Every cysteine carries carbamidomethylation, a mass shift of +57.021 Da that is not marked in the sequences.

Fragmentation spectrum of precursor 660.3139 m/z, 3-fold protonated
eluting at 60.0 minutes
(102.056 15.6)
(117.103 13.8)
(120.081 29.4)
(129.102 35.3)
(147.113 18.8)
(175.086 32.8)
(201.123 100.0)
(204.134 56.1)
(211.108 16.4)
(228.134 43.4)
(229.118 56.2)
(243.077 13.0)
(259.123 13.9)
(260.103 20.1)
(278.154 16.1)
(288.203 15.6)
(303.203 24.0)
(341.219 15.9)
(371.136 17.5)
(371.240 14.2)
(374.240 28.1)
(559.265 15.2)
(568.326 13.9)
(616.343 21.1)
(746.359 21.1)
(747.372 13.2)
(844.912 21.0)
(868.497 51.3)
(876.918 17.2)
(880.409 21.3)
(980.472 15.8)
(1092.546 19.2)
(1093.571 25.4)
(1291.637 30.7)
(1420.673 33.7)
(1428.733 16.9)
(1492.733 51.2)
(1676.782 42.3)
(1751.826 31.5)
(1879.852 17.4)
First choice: VEGW(ox)AESQSM(ox)HAFLAVGK (0.70)
Neutral mass: 1977.920 Da
Peak annotations:
102.056 immonium E
120.081 immonium F
129.102 y1-H2O
147.113 y1
201.123 a2
204.134 y2
211.108 b2-H2O
228.134 int. AVG
229.118 b2
260.103 int. GW(ox)
303.203 y3
341.219 int. LAVG
374.240 y4
746.359 y14²⁺
1291.637 y12
1420.673 y13
1676.782 y15-NH3
1879.852 y17

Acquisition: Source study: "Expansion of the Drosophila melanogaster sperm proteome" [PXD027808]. Organism(s): Drosophila melanogaster. Conditions of this sample: strain: w1118; material: sperm from seminal vesicles; time: 7 days old; medium: cornmeal medium. The proteins were cleaved with trypsin. Source instrument: Q Exactive.